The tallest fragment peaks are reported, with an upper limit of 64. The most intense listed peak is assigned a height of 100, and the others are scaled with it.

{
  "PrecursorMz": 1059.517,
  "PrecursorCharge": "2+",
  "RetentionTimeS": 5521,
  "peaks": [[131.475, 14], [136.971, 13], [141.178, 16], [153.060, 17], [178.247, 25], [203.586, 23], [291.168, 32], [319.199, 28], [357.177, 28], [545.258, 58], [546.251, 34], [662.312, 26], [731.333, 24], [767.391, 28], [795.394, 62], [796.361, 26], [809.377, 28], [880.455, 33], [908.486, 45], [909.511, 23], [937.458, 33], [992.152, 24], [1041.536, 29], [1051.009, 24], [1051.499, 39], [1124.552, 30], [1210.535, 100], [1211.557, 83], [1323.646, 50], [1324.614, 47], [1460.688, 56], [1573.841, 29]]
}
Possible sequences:
1. TSLQDIHISWQFNQEGSK (prob. 90%)
Chemical formula: C93H140N26O31
Calculated monoisotopic mass: 2117.0178 Da
Residues the ladder does not order: T1-D5, S9-Q11, N13-E15, G16-K18
Peak assignments: 291.168 -> y(3); 662.312 -> y(6); 809.377 -> y(7); 1210.535 -> y(10); 1323.646 -> y(11); 1460.688 -> y(12); 545.258 -> b(5); 795.394 -> b(7); 908.486 -> b(8); 1051.009 -> precursor-NH3++; 357.177 -> internal LQD

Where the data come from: For digestion, trypsin was used. How were the ions fragmented? By HCD.